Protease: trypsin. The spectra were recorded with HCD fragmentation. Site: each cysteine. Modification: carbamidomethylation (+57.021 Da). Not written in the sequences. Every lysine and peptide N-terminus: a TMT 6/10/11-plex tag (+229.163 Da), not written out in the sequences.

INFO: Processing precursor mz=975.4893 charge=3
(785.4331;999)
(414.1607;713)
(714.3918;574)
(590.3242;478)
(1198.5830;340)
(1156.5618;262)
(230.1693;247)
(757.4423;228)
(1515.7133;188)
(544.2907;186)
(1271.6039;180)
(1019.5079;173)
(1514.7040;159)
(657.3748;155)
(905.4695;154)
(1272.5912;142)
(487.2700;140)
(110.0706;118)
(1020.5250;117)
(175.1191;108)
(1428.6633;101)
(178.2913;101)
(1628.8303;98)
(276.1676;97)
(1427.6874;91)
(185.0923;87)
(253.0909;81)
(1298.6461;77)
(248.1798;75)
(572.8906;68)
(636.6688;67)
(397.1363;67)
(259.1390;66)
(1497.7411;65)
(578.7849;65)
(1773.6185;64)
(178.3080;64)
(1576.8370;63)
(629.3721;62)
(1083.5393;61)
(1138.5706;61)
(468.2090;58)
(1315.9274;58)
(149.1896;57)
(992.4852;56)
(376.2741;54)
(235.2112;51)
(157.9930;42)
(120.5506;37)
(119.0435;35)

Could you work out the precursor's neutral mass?
(m/z − 1.00728) × 3 = 2923.446 Da.

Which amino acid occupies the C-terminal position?
R = arginine.

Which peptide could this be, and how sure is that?
1. AGEGLGAPSNDVISGVDHNSLDSNLTR [0.99]

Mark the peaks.
785.4331: b7; 414.1607: PSND internal; 714.3918: b6; 590.3242: y5; 1198.5830: b11; 1156.5618: y10; 230.1693: cleaved tag; 757.4423: a7; 1515.7133: y14 M+1; 544.2907: b4; 1271.6039: y11; 1019.5079: y9; 1514.7040: y14; 657.3748: b5; 905.4695: y8; 487.2700: b3; 110.0706: imm H; 175.1191: y1; 276.1676: y2; 1427.6874: y13; 185.0923: PS internal; 253.0909: DH internal; 259.1390: y2-NH3; 578.7849: y10²⁺; 1138.5706: y10-H2O

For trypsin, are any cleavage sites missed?
No site was missed.

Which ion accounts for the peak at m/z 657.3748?
m/z: 657.3748 | Ion: b5 | Description: the first 5 residues (AGEGL), charge 1+